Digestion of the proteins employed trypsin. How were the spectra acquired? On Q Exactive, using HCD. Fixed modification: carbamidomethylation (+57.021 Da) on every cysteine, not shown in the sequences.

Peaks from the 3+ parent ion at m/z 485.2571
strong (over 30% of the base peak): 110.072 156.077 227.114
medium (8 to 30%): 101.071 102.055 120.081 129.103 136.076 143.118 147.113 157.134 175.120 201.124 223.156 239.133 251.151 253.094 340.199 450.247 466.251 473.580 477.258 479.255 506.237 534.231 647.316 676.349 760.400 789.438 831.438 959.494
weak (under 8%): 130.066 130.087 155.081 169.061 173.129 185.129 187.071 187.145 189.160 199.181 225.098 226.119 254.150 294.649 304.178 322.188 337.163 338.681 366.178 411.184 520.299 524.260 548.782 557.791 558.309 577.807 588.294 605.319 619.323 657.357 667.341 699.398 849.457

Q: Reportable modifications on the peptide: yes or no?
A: No modifications to list.

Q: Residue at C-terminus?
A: H, that is, histidine.

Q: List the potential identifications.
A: EGIDHLLAQHIAH (very high, 99%)

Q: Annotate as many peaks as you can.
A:
- 101.071: immonium Q
- 102.055: a1
- 110.072: immonium H
- 156.077: y1
- 157.134: internal LA-CO
- 169.061: b2-H2O
- 185.129: internal LA
- 187.071: b2
- 223.156: internal HL-CO
- 225.098: internal DH-CO
- 227.114: y2
- 239.133: y4++
- 251.151: internal HL
- 253.094: internal DH
- 294.649: y5-NH3++
- 322.188: y3-H2O
- 337.163: internal AQH
- 338.681: y6++
- 340.199: y3
- 366.178: internal IDH
- 450.247: internal LAQH
- 477.258: y4
- 479.255: parent-H2O+++
- 520.299: y9++
- 534.231: b5-H2O
- 548.782: b10-H2O++
- 557.791: b10++
- 577.807: y10++
- 588.294: y5-NH3
- 605.319: y5
- 647.316: b6-H2O
- 676.349: y6
- 760.400: b7-H2O
- 789.438: y7
- 831.438: b8-H2O
- 849.457: b8
- 959.494: b9-H2O

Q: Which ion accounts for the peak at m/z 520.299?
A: m/z 520.299 is due to y9++, that is, the last 9 residues (HLLAQHIAH), charge 2+.

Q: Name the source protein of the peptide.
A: Glutamate--cysteine ligase (GCLC, F1NQZ9, Gallus gallus), residues 362 to 374.

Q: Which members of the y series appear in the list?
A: y1, y2, y3, y4, y5, y6, y7, y9 and y10.